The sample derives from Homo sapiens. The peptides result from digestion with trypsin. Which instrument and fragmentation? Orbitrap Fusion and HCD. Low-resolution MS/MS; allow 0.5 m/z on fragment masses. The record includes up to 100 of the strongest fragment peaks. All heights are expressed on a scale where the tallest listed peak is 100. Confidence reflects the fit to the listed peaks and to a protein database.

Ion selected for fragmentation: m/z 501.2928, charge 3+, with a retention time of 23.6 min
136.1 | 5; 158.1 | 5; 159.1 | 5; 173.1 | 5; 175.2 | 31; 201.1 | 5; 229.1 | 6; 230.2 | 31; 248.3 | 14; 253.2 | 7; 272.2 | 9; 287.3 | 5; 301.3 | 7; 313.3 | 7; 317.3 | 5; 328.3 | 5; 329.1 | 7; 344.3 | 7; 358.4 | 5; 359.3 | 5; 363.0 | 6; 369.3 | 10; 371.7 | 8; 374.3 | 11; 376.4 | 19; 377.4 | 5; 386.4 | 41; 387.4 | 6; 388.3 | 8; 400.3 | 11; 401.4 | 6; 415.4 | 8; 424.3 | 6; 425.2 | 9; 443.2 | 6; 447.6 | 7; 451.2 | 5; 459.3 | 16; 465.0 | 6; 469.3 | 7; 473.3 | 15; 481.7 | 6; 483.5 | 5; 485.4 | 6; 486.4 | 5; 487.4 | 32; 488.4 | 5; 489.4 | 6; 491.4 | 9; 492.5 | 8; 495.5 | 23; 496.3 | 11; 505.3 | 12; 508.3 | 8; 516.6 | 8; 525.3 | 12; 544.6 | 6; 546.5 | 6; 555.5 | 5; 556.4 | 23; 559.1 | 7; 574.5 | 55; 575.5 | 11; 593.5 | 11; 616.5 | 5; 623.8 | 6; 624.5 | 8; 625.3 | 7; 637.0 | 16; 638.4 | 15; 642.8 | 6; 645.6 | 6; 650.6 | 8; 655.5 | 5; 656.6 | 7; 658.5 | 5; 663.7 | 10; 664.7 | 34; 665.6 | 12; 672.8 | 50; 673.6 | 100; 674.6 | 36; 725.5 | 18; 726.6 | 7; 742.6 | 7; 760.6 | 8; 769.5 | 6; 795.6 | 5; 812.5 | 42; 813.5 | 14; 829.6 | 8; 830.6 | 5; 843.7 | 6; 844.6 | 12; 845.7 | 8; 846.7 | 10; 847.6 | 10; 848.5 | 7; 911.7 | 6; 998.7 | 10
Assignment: [TMT6plex]-SGLSVSSLRPNR [0.99]
Modified residues: a TMT 6/10/11-plex tag on the N-terminus | Monoisotopic mass: 1500.8575 Da | Bond coverage: 9 of 11 | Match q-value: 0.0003 | Measured neutral mass: 1500.857 Da
Peak labels:
175.2  y1
386.4  y3
248.3  y6³⁺
829.6  y7
465.0  y8²⁺
508.3  y9²⁺
593.5  y11²⁺
317.3  b1
374.3  b2
487.4  b3
574.5  b4
673.6  b5
760.6  b6
847.6  b7
424.3  b7²⁺
664.7  b11²⁺
369.3  y3-NH3
725.5  y6-NH3
812.5  y7-NH3
998.7  y9-NH3
459.3  a3
495.5  precursor-H2O³⁺
387.4  y3 M+1
488.4  b3 M+1
575.5  b4 M+1
674.6  b5 M+1
726.6  y6-NH3 M+1
813.5  y7-NH3 M+1
830.6  y7 M+1
848.5  b7 M+1